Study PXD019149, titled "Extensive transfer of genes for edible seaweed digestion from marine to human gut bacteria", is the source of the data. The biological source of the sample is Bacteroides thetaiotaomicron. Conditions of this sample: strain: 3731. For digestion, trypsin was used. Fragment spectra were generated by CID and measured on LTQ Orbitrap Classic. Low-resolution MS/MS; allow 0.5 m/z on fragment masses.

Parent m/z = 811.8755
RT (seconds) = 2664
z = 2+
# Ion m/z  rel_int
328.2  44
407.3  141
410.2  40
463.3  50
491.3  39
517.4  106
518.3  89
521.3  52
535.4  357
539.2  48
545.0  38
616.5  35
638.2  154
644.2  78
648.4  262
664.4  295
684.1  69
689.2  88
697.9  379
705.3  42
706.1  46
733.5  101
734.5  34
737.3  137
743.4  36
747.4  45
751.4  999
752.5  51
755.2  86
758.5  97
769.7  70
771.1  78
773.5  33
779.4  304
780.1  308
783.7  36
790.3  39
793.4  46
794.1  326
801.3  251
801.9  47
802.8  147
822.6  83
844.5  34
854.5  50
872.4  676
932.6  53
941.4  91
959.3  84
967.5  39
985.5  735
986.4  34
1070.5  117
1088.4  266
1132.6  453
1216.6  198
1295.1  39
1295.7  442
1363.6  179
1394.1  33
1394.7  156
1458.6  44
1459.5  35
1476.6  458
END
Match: VEVYM[Oxidation]YASEQM[Oxidation]IK
Certainty: 99%
Mods: oxidation on M5 and oxidation on M11; Precursor error: -0.2 ppm; Explained intensity: 76%; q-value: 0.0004; Measured neutral mass: 1621.736 Da; Stretches of unproven order: V1-E2
Ions assigned: 328.2 b(3), 407.3 y(3), 463.3 a(4), 491.3 b(4), 517.4 y(4)-18, 535.4 y(4), 638.2 b(5), 648.4 y(10)^2+, 664.4 y(5), 697.9 y(11)^2+, 733.5 y(6)-18, 734.5 y(6)-18 iso1, 751.4 y(6), 752.5 y(6) iso1, 773.5 a(6), 801.3 b(6), 802.8 precursor-18^2+, 822.6 y(7), 844.5 a(7), 854.5 b(7)-18, 872.4 b(7), 941.4 b(8)-18, 959.3 b(8), 967.5 y(8)-18, 985.5 y(8), 986.4 y(8) iso1, 1070.5 b(9)-18, 1088.4 b(9), 1132.6 y(9), 1216.6 b(10), 1295.7 y(10), 1363.6 b(11), 1394.7 y(11), 1458.6 b(12)-18, 1476.6 b(12)